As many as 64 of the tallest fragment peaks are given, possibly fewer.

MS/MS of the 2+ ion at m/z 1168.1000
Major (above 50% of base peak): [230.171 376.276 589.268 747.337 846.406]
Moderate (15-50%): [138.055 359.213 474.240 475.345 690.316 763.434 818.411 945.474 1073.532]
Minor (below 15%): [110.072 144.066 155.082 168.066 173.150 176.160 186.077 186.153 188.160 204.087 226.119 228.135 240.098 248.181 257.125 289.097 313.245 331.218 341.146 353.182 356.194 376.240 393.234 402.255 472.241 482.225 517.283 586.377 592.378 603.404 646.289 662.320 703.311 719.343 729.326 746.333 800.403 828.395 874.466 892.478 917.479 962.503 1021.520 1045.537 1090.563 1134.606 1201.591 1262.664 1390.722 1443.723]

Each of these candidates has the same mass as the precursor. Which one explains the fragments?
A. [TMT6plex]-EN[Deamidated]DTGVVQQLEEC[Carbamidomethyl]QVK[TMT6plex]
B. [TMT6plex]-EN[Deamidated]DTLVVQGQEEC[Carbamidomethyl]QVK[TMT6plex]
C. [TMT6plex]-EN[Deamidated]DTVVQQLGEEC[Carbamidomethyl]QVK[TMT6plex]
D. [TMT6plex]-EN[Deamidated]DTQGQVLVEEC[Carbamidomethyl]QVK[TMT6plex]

Answer: A, [TMT6plex]-EN[Deamidated]DTGVVQQLEEC[Carbamidomethyl]QVK[TMT6plex]. Matching b and y ions: 19 for A, 11 for B, 11 for C and 11 for D.

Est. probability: 99%
Fragment ions: 230.17 tag ion, 589.27 b(3), 846.41 b(6), 747.34 b(5), 376.28 y(1), 818.41 a(6), 474.24 b(2), 945.47 b(7), 1073.53 b(8), 475.35 y(2), 763.43 y(4), 359.21 b(1), 690.32 b(4), 1201.59 b(9), 331.22 a(1), 892.48 y(5), 603.40 y(3), 1021.52 y(6), 917.48 a(7), 1134.61 y(7), 228.14 int VQ, 729.33 b(5)-H2O, 719.34 a(5), 289.10 int C[Carbamidomethyl]Q, 586.38 y(3)-NH3, 257.13 int QQ, 662.32 a(4), 828.40 b(6)-H2O, 356.19 int VQQ, 1262.66 y(8), 1390.72 y(9), 1045.54 a(8), 874.47 y(5)-H2O, 1443.72 b(11)